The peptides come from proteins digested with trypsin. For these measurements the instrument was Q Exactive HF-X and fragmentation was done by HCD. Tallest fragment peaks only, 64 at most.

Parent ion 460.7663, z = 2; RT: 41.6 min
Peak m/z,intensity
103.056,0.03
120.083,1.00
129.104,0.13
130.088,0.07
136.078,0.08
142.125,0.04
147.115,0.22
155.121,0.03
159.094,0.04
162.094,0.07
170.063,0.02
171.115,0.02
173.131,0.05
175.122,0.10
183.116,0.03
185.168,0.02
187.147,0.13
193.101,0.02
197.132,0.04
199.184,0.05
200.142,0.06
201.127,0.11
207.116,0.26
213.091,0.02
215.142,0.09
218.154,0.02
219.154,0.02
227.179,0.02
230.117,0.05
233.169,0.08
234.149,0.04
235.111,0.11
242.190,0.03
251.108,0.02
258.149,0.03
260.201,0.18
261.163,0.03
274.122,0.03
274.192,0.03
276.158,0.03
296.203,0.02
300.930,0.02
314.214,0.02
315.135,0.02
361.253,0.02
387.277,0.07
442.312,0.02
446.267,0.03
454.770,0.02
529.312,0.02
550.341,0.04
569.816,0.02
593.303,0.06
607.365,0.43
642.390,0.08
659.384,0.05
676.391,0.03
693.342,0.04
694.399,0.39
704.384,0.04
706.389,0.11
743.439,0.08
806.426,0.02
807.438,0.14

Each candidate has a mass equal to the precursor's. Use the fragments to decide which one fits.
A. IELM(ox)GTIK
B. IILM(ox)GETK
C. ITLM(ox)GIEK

C - ITLM(ox)GIEK. The matched b and y ions number 3 for A, 3 for B and 7 for C.

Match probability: 99%
Peak assignments:
y1-H2O: 129.10
y1-NH3: 130.09
y1: 147.12
a2: 187.15
b2-H2O: 197.13
b2: 215.14
y2-H2O: 258.15
y2: 276.16
y4: 446.27
y5: 593.30
y6-CH4SO: 642.39
y6: 706.39
y7-CH4SO: 743.44
y7: 807.44